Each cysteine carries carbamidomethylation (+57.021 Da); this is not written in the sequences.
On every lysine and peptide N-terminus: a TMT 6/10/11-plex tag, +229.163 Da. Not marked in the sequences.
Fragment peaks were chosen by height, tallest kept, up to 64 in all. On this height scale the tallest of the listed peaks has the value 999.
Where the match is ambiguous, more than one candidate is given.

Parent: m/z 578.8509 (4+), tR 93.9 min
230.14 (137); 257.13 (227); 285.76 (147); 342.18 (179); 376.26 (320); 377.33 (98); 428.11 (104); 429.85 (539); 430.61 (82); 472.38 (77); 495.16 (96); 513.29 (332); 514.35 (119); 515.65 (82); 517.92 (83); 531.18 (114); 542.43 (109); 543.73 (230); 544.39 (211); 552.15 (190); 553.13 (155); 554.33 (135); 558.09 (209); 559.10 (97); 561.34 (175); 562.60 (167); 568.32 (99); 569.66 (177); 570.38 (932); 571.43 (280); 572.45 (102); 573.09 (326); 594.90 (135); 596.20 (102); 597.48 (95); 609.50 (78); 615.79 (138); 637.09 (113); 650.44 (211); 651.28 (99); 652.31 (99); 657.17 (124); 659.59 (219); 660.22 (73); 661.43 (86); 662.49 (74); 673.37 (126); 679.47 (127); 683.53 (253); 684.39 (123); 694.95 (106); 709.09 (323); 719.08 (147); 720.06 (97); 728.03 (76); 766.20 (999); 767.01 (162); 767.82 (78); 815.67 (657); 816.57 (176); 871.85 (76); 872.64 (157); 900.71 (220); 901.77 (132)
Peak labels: 376.26: y1; 513.29: y2; 570.38: y3; 683.53: y4; 679.47: y11^2; 728.03: y12^2; 429.85: b4^2; 615.79: b8^2; 659.59: b9^2; 709.09: b10^2; 766.20: b11^2; 815.67: b12^2; 871.85: b13^2; 900.71: b14^2; 377.33: y1 iso1; 514.35: y2 iso1; 571.43: y3 iso1; 684.39: y4 iso1
Match: SLAKPSTSSVNVLGHK (0.99)
Mods: only the fixed ones
Theoretical neutral mass: 2311.3832 Da
Mass error: -3.8 ppm
Bond coverage: 10 of 15
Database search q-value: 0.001
Protein's organism: Homo sapiens
Measured neutral mass: 2311.374 Da
Residues the ladder does not order: S1-K4, S6-S8

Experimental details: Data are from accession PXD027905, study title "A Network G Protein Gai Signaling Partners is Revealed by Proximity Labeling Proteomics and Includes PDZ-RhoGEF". The sample material stems from Homo sapiens. Digestion enzyme: trypsin. Acquisition: CID on Orbitrap Fusion. Fragment m/z values are accurate only to about 0.5.